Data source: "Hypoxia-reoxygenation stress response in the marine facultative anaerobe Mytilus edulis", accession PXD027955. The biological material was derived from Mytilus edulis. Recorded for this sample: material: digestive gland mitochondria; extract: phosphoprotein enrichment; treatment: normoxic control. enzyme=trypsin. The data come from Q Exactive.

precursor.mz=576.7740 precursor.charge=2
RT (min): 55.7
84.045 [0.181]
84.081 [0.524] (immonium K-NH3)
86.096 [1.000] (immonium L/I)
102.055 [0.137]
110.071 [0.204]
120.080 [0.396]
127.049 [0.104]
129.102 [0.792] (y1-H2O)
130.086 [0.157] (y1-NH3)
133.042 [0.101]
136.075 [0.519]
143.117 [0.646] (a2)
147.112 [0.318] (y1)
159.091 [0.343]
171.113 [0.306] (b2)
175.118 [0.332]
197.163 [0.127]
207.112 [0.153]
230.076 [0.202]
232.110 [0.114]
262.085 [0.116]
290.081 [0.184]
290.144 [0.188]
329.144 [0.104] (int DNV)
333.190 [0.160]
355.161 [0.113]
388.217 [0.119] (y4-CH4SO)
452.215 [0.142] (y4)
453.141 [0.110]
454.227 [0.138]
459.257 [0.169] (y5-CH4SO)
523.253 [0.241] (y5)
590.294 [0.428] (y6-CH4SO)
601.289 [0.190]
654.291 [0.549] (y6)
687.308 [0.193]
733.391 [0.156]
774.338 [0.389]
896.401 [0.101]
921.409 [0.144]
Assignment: GLDNVMASM(ox)AK
Certainty: firm
Mods: oxidation on M9
Molecular formula: C46H81N13O17S2
Calculated monoisotopic mass: 1151.5315 Da
Error: +1.7 ppm
Intensity explained: 52%
Bond coverage: 5 of 10
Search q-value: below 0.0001